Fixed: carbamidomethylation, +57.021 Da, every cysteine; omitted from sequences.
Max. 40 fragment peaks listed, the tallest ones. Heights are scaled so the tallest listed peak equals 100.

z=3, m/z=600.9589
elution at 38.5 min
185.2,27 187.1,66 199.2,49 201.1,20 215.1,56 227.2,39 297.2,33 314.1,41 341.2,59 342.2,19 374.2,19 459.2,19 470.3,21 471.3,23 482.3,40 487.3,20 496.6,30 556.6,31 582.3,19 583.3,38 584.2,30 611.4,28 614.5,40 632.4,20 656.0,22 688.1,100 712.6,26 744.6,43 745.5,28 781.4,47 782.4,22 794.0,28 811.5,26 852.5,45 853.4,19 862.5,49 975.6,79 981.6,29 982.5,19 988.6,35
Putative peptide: DVVIM[+15.9949]DMEAGIEHLGR, 95%
Formula: C75H125N21O26S2
Monoisotopic mass: 1799.8546 Da
Share of listed intensity explained: 50%
Bonds covered: 10 of 15
Stretches of unproven order: D1-V2, G10-I11, H13-R16
Interpreted peaks: 187.1 is a2, 215.1 is b2, 314.1 is b3, 459.2 is y12(3+), 482.3 is y4, 496.6 is y13(3+), 556.6 is y10(2+), 611.4 is y5, 614.5 is y11(2+), 688.1 is y12(2+), 744.6 is y13(2+), 781.4 is y7, 782.4 is y7 isotope, 794.0 is y14(2+), 852.5 is y8, 853.4 is y8 isotope, 981.6 is y9, 982.5 is y9 isotope

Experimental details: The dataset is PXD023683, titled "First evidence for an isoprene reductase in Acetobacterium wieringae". Experimental condition: organism: enrichment culture (Acetobacterium wieringae and Comamonas sp.); material: cells; medium: H2/bicarbonate minimal medium; treatment: isoprene; time: 10 days. The digestion used trypsin. Fragmentation by HCD; spectra measured on Orbitrap Fusion Lumos. Expect fragment mass errors of up to 0.5 m/z.